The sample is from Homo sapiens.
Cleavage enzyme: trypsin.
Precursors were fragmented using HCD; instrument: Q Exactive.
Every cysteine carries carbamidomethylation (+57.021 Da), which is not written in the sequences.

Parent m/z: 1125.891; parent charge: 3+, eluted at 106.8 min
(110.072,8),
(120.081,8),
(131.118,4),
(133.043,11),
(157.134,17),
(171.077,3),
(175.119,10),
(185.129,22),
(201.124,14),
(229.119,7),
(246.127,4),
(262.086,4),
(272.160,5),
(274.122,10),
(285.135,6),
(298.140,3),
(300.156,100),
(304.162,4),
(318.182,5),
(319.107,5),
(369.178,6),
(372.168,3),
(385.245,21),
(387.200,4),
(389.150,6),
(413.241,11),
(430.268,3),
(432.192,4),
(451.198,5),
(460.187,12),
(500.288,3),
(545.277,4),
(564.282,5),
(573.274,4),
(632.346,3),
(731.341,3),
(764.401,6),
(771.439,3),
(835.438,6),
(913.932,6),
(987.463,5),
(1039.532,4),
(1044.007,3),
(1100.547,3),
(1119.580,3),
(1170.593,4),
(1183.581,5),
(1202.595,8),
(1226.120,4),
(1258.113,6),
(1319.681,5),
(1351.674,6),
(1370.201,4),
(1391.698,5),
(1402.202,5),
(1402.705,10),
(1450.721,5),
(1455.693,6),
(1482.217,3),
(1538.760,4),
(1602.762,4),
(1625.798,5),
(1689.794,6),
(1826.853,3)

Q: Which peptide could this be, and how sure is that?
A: LADLCTGLQGFLIFHSFGGGTGSGFASLLM[+15.9949]ER [confident]

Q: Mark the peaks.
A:
- 110.072: H immonium
- 120.081: F immonium
- 133.043: C(cam) immonium
- 157.134: a2
- 175.119: y1
- 185.129: b2
- 201.124: int. SL
- 229.119: int. DL
- 246.127: int. LC-CO
- 262.086: int. CT
- 272.160: a3
- 274.122: int. LC
- 285.135: int. FH
- 300.156: b3
- 304.162: y2
- 318.182: int. GFL
- 319.107: int. CTG
- 372.168: int. FHS
- 385.245: a4
- 387.200: y3-CH4SO
- 389.150: int. DLC
- 413.241: b4
- 432.192: int. LCTG
- 451.198: y3
- 460.187: int. ADLC
- 500.288: y4-CH4SO
- 545.277: a5
- 564.282: y4
- 573.274: b5
- 731.341: b7
- 764.401: y6
- 771.439: y7-CH4SO
- 835.438: y7
- 913.932: y18++
- 987.463: y19++
- 1039.532: y9
- 1044.007: y20++
- 1100.547: y21++
- 1119.580: y11-CH4SO
- 1170.593: y23-CH4SO++
- 1183.581: y11
- 1202.595: y23++
- 1258.113: y24-NH3++
- 1319.681: y26-CH4SO++
- 1351.674: y26++
- 1370.201: y27-CH4SO++
- 1391.698: y15-CH4SO
- 1402.202: y27++
- 1402.705: y27++ 13C
- 1455.693: y15
- 1482.217: y28++
- 1538.760: y29++
- 1602.762: y16
- 1625.798: y17-CH4SO
- 1689.794: y17
- 1826.853: y18

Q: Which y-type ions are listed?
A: y1, y2, y3, y4, y6, y7, y9, y11, y15, y16, y17, y18, y19, y20, y21, y23, y26, y27, y28 and y29.

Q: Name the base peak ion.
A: m/z 300.156 is due to b3, that is, the first 3 residues (LAD), charge 1+.